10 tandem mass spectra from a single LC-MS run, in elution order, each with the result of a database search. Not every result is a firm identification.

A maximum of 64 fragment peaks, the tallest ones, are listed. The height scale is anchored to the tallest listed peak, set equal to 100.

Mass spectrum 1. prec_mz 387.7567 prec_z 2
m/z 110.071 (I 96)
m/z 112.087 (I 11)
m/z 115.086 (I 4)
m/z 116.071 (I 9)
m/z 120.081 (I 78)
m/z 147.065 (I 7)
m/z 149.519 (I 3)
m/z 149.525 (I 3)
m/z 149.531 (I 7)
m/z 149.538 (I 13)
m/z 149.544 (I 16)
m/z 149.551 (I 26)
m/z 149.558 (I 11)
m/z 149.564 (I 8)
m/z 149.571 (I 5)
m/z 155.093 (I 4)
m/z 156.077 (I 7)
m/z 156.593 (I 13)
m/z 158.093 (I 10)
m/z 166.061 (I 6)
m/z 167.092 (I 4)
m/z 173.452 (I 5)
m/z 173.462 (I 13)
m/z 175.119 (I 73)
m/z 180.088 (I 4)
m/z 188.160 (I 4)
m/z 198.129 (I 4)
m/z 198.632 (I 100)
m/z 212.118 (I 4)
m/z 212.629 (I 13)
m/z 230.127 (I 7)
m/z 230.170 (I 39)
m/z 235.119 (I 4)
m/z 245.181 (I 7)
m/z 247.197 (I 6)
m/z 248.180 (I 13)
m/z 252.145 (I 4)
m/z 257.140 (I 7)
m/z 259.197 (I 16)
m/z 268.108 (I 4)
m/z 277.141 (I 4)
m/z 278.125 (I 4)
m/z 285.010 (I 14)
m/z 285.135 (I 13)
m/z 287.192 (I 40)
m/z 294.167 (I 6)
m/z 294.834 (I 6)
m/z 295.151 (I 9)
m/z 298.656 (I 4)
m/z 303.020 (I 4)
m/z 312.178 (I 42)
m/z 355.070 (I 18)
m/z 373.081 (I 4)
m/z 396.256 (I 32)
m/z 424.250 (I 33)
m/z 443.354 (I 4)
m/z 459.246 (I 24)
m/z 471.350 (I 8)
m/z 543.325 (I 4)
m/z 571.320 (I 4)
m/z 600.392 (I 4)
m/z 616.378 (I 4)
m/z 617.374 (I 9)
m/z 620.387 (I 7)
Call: no reliable match

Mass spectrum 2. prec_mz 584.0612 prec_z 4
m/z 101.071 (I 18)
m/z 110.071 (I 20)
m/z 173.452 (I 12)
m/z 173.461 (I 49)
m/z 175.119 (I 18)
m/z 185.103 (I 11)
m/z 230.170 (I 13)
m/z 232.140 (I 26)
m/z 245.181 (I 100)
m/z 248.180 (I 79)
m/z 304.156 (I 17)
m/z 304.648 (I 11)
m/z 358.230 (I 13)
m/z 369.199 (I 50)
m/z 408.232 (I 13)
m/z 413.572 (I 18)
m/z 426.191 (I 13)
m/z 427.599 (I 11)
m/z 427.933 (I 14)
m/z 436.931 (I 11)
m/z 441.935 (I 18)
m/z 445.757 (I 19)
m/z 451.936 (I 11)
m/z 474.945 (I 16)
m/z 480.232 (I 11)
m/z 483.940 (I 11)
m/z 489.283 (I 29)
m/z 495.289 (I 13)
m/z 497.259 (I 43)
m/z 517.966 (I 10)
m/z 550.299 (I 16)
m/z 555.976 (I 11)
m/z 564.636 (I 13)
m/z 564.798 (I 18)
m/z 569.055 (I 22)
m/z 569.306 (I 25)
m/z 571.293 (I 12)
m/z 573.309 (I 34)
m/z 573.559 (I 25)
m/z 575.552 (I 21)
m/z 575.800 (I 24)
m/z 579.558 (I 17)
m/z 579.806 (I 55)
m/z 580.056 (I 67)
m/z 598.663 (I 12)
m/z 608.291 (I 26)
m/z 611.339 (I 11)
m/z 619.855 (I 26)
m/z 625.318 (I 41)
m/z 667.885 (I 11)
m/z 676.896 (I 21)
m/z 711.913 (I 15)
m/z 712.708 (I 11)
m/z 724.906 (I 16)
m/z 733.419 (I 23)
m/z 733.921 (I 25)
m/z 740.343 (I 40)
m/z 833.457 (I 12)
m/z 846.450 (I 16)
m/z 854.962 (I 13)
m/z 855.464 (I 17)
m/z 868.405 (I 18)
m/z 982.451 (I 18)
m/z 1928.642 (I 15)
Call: no confident match

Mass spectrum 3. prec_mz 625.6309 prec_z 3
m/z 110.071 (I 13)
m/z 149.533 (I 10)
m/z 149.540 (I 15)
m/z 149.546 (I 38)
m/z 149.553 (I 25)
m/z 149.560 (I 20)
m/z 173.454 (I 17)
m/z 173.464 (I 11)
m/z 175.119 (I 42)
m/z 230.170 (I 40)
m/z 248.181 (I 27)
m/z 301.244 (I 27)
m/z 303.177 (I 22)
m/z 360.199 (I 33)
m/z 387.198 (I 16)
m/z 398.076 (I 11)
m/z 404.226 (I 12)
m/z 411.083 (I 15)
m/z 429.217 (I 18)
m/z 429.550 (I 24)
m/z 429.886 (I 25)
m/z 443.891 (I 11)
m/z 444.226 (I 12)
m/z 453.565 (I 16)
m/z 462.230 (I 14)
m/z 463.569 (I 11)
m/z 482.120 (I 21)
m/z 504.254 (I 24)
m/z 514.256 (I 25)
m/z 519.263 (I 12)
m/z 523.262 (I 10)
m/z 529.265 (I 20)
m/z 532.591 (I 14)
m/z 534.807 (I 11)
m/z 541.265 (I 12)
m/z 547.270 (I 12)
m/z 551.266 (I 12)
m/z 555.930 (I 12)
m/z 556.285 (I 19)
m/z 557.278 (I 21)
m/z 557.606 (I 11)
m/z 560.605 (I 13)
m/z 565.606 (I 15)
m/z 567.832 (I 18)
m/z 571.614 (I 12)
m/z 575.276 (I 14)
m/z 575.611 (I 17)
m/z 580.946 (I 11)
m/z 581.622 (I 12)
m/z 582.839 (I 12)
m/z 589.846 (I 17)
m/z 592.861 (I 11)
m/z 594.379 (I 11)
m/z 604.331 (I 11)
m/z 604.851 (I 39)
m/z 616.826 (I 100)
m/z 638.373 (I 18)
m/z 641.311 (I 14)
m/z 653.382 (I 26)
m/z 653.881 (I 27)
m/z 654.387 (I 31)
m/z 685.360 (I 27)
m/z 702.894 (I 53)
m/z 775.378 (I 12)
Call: unassigned

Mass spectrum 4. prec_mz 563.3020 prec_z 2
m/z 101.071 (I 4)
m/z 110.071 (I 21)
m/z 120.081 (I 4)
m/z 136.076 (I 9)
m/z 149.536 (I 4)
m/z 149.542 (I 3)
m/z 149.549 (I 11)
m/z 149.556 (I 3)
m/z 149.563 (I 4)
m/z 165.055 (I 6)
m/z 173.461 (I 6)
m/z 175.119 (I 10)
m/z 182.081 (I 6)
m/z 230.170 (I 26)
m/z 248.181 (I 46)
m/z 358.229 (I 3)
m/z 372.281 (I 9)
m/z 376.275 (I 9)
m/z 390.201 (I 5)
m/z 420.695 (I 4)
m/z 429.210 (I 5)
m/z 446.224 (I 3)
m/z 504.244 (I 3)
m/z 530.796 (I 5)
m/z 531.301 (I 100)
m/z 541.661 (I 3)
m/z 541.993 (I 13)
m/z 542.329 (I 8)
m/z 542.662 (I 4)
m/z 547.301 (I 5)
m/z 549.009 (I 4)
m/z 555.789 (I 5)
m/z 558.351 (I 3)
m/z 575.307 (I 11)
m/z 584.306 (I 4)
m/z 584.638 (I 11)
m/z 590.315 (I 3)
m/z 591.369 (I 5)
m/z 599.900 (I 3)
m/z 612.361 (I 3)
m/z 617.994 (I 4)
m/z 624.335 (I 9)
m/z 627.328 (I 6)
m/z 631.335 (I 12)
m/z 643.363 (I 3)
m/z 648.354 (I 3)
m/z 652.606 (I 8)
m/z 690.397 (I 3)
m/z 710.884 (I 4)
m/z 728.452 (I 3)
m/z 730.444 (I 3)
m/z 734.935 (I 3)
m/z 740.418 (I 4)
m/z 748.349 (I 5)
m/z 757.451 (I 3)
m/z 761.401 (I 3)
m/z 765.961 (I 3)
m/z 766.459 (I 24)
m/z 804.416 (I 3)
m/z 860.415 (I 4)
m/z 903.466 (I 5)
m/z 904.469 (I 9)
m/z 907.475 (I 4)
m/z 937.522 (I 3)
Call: none found

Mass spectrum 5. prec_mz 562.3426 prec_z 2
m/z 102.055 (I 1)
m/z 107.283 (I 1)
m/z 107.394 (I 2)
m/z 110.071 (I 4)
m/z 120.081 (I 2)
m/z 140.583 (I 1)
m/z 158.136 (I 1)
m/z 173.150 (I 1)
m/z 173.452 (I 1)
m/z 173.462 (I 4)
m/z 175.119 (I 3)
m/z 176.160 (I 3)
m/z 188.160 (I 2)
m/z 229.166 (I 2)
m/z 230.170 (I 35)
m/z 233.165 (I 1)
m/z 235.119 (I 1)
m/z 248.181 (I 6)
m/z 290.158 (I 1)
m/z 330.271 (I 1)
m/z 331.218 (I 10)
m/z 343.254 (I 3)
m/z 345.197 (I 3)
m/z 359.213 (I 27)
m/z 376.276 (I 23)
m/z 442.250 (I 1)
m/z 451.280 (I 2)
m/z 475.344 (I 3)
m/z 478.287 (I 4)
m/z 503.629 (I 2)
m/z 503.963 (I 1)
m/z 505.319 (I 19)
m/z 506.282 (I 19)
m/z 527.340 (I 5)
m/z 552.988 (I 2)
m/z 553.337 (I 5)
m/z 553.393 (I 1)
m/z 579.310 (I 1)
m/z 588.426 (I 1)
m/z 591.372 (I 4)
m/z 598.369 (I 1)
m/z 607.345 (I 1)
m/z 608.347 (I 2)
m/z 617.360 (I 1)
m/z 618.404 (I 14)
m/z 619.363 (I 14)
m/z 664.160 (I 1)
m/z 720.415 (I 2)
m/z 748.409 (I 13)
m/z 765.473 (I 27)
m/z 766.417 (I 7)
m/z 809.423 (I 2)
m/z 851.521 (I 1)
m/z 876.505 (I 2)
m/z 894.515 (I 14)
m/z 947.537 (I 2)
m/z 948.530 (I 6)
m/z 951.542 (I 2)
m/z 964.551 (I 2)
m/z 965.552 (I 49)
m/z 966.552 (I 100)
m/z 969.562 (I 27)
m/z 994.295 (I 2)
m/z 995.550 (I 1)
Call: no reliable match

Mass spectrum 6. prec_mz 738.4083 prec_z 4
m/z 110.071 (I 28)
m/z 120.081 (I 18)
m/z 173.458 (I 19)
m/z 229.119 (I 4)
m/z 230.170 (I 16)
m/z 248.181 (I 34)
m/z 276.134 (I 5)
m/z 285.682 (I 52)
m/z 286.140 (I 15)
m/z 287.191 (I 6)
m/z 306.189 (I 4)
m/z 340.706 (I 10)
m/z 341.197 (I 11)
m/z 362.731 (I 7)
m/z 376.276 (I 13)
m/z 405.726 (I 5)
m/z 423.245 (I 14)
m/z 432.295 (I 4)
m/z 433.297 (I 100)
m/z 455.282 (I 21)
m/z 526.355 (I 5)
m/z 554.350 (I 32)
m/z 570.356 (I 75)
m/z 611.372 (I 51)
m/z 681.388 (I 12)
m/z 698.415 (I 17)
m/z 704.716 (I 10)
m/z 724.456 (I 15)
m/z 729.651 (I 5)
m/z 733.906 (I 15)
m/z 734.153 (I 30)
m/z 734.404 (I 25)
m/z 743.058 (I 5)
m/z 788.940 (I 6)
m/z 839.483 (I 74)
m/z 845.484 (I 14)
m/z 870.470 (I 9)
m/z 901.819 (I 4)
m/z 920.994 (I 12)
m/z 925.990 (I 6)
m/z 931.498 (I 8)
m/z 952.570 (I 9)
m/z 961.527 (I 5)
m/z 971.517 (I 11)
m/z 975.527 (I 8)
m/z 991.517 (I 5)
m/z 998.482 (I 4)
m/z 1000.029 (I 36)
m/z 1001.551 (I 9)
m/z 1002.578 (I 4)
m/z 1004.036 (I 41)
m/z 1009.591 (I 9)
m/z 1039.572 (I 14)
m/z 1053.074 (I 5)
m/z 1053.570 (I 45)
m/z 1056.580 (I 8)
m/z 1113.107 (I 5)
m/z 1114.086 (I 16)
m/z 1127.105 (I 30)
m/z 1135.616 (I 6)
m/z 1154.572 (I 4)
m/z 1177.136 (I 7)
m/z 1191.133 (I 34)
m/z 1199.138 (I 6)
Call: not identified

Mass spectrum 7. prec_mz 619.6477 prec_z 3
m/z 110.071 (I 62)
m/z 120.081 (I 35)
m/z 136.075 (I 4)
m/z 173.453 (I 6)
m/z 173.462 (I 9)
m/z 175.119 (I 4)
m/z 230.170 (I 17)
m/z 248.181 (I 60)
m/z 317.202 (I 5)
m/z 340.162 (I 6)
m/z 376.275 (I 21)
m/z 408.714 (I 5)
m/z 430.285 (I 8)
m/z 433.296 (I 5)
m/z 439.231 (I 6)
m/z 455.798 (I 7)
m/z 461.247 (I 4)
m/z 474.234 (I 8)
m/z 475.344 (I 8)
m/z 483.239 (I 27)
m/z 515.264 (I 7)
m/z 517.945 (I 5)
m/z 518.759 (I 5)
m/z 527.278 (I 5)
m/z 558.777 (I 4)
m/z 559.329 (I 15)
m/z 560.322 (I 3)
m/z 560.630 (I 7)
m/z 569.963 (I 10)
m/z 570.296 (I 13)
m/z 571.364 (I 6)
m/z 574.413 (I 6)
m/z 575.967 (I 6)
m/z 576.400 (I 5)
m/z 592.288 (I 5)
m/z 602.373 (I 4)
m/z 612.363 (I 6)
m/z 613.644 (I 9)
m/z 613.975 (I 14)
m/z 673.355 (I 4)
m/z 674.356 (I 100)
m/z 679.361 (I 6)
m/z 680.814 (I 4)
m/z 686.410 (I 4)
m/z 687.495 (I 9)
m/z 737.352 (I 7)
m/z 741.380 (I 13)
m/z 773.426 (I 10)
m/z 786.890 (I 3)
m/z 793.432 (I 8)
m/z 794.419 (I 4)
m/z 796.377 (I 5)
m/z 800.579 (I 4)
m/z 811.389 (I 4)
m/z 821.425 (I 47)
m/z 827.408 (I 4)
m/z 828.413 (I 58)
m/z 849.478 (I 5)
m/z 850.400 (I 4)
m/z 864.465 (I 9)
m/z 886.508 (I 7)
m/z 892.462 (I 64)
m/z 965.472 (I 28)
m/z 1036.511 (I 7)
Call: unassigned

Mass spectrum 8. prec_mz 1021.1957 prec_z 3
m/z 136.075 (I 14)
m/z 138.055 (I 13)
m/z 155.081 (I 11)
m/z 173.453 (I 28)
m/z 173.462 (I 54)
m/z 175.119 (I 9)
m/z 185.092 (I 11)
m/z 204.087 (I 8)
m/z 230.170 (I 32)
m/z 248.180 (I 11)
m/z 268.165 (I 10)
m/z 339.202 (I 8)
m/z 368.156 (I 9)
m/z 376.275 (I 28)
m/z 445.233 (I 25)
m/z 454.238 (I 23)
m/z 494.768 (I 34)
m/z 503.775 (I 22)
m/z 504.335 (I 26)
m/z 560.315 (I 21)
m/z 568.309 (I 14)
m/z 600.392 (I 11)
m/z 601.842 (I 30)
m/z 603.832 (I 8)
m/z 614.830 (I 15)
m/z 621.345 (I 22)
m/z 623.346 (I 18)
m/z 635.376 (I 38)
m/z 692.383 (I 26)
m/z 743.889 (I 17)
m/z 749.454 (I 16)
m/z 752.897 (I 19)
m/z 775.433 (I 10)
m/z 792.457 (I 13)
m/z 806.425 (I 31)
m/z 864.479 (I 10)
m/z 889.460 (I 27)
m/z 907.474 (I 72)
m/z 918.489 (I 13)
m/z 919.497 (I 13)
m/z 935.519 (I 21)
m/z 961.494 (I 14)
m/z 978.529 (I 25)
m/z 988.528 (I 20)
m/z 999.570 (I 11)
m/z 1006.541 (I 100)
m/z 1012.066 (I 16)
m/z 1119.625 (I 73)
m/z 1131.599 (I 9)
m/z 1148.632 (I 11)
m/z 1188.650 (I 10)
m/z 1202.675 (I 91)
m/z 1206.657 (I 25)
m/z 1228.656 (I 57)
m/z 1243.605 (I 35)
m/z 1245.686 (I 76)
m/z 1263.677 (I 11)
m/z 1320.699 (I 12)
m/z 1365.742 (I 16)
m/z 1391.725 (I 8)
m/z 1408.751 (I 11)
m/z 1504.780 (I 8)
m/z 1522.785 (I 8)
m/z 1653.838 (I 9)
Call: unassigned

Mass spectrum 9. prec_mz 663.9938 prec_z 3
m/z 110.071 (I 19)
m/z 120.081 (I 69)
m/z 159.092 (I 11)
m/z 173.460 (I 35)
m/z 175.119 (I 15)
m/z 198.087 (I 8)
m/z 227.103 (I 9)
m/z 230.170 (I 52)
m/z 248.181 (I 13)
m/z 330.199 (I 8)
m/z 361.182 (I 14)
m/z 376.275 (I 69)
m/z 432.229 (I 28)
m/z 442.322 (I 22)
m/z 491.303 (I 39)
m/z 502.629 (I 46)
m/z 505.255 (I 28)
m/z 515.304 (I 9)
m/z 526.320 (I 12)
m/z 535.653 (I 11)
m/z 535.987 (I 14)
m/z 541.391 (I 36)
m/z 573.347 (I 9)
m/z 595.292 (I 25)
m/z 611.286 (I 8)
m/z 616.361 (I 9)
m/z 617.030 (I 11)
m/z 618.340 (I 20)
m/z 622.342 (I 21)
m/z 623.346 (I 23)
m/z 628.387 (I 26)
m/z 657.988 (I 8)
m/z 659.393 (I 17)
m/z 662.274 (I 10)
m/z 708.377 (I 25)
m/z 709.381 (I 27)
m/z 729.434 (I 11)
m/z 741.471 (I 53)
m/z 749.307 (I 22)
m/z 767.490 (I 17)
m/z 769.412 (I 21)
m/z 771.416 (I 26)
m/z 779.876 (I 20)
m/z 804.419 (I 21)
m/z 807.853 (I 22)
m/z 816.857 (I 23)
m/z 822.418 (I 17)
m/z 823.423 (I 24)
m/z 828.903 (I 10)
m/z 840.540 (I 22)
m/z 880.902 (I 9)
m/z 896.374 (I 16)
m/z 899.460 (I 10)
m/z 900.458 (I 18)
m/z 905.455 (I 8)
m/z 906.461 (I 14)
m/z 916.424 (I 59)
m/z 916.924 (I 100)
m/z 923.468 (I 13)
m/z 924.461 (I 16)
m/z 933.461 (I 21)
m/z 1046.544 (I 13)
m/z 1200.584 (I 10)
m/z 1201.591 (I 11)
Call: not identified

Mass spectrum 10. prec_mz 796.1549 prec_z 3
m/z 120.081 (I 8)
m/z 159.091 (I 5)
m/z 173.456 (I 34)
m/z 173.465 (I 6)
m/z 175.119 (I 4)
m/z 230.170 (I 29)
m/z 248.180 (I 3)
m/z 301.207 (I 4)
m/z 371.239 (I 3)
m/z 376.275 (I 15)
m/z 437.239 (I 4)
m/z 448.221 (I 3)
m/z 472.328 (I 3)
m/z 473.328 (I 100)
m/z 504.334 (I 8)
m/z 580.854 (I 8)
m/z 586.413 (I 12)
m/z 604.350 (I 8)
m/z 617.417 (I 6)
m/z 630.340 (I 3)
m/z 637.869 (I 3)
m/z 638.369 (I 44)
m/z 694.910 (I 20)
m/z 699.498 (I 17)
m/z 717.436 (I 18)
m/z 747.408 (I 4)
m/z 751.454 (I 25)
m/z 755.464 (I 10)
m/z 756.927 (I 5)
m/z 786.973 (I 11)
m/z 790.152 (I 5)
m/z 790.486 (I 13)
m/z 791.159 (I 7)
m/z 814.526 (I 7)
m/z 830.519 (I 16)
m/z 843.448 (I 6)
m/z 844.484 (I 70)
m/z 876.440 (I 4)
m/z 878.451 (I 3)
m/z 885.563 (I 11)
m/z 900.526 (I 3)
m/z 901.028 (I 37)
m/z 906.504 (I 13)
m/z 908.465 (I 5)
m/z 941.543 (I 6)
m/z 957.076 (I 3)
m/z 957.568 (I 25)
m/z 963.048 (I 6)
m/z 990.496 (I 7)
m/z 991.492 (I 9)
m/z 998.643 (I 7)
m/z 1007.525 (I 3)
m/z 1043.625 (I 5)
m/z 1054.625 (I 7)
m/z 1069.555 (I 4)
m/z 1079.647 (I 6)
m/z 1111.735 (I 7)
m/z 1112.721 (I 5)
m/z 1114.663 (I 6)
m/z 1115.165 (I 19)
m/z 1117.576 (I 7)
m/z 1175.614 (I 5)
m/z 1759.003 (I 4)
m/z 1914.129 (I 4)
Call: (tmt)-SK(tmt)YRSLSYPFLLPK(tmt) (moderate, 80%); alternatively something unlisted (very weak, 20%)
Peaks accounted for: imm(F) = 120.081 | whole tag = 230.170 | y1 = 376.275 | y2 = 473.328 | y3 = 586.413 | y4 = 699.498 | precursor-H2O^3 = 790.152 | precursor-NH3^3 = 790.486 | b10^2 = 844.484 | b11^2 = 901.028 | b12^2 = 957.568 | b12 = 1914.129

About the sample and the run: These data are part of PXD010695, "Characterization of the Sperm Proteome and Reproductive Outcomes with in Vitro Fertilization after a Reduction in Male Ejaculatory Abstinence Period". In terms of species, the sample is from Homo sapiens. Sample conditions: material: sperm from semen; clinical group: normal. The protein sample was treated with trypsin for digestion. Acquired on Orbitrap Fusion with HCD.